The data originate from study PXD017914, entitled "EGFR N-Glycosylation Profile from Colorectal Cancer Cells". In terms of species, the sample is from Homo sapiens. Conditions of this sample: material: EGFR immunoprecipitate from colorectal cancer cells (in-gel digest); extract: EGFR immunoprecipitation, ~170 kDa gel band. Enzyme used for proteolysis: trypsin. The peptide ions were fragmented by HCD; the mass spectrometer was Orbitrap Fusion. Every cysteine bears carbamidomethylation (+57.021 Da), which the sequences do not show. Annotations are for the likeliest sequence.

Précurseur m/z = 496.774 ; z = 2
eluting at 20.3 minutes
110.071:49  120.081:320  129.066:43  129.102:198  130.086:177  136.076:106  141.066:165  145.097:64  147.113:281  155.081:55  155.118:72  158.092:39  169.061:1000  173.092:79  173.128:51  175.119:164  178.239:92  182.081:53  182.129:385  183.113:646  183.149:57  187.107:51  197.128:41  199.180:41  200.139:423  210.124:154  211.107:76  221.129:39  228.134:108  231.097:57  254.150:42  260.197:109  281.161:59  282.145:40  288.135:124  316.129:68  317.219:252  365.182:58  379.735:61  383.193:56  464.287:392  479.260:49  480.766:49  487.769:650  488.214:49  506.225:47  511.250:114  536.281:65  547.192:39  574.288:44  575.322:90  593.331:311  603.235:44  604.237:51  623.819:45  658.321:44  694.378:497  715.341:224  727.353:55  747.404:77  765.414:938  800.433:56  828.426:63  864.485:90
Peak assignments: none made
Likeliest peptide: unassigned
Precursor neutral mass: 991.533 Da